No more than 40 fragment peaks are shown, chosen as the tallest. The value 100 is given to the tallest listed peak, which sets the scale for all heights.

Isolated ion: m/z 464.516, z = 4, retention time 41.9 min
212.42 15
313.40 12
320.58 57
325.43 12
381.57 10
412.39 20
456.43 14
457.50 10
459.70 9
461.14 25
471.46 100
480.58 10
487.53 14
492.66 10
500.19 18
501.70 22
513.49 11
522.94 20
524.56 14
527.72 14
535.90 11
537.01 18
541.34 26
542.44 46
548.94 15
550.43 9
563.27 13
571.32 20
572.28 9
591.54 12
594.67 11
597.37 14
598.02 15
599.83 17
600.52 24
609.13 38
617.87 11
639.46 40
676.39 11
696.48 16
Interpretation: KAIVEKFGGAASGPAPNIK (high)
Molecular formula: C84H139N23O24
Monoisotopic mass: 1854.0363 Da
Matched intensity: 47%
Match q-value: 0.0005
Protein match: Smoothelin-like protein 1 isoform X1 (SMTNL1, A0ABM5F7Z4)
Protein positions: 318-336
Protein's organism: Pogona vitticeps
Precursor neutral mass: 1854.035 Da
Residues the ladder does not order: K1-I3, K6-A11, P16-K19
Identified fragments:
212.42 15 unassigned
313.40 12 b3
320.58 57 y6^2
325.43 12 unassigned
381.57 10 unassigned
412.39 20 b4
456.43 14 unassigned
457.50 10 unassigned
459.70 9 unassigned
461.14 25 unassigned
471.46 100 y4
480.58 10 unassigned
487.53 14 unassigned
492.66 10 unassigned
500.19 18 unassigned
501.70 22 unassigned
513.49 11 unassigned
522.94 20 unassigned
524.56 14 unassigned
527.72 14 unassigned
535.90 11 unassigned
537.01 18 b11^2
541.34 26 b5
542.44 46 y5
548.94 15 unassigned
550.43 9 unassigned
563.27 13 unassigned
571.32 20 unassigned
572.28 9 unassigned
591.54 12 unassigned
594.67 11 unassigned
597.37 14 unassigned
598.02 15 unassigned
599.83 17 unassigned
600.52 24 unassigned
609.13 38 b13^2
617.87 11 unassigned
639.46 40 y6
676.39 11 unassigned
696.48 16 y7

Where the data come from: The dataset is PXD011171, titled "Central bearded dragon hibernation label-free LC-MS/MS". organism=Pogona vitticeps. For digestion, trypsin was used. Instrument | Orbitrap Fusion Lumos. The fragment scans are low resolution (about ±0.5 m/z).